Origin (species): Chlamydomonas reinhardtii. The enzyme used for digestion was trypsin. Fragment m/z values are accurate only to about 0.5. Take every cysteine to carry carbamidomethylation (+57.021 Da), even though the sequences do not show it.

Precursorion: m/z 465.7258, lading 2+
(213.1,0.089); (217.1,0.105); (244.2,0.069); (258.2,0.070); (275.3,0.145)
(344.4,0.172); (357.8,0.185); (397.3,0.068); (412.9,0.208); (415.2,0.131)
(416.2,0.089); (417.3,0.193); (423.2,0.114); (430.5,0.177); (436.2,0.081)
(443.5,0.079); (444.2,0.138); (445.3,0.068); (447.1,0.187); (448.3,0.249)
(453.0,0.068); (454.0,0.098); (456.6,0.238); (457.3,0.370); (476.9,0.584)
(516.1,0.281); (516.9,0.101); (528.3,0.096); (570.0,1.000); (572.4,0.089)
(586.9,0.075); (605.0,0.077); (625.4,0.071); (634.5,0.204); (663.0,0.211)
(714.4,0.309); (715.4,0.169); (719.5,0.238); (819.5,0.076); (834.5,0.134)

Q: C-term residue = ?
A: Lysine, K.

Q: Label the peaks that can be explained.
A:
397.3	y3
528.3	y4
714.4	y5
357.8	y5++
415.2	y6++
217.1	b2
516.1	b4-H2O
456.6	prec-H2O++
516.9	b4-H2O isotope
715.4	y5 isotope

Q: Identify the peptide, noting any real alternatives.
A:
1) TDWMHLK (confidence 0.95)

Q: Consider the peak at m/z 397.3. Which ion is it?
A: m/z 397.3 is identified as y3, representing the last 3 residues (HLK), charge 1+.

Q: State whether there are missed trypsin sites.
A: Zero.

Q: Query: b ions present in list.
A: b2.

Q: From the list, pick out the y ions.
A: y3, y4, y5 and y6.